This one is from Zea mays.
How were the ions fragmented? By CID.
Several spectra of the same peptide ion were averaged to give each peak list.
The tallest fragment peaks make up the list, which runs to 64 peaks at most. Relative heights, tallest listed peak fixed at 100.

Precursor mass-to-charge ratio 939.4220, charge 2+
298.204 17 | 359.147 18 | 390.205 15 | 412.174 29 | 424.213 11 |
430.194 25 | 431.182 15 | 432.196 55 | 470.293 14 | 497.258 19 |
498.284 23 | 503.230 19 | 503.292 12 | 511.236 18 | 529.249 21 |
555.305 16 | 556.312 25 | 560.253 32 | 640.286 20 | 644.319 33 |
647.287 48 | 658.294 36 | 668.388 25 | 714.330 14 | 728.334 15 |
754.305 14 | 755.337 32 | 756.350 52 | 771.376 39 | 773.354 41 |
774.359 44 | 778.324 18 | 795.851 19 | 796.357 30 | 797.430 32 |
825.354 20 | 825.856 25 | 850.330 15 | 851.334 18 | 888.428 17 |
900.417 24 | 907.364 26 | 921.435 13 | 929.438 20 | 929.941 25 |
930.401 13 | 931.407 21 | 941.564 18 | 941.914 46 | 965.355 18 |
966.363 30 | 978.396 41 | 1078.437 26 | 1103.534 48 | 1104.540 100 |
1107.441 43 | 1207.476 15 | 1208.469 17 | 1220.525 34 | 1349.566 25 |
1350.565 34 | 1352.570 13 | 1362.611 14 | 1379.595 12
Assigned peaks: 432.196 is y3, 503.230 is y4, 560.253 is y5, 647.287 is y6, 778.324 is y7, 907.364 is y8, 978.396 is y9, 1107.441 is y10, 1220.525 is y11, 1349.566 is y12, 795.851 is y15++, 359.147 is b4, 430.194 is b5, 529.249 is b6, 658.294 is b7, 771.376 is b8, 900.417 is b9, 412.174 is b5-H2O, 640.286 is b7-H2O, 930.401 is parent-H2O++, 796.357 is y15++ iso1, 1350.565 is y12 iso1
Possible identities:
* ESAAAVELEAEMSGAC[Carbamidomethyl]PR (99%)
Chemical formula: C75H124N22O30S2; Monoisotopic mass: 1876.8295 Da; Residues whose order the peaks leave open: E1-A3, C16-R18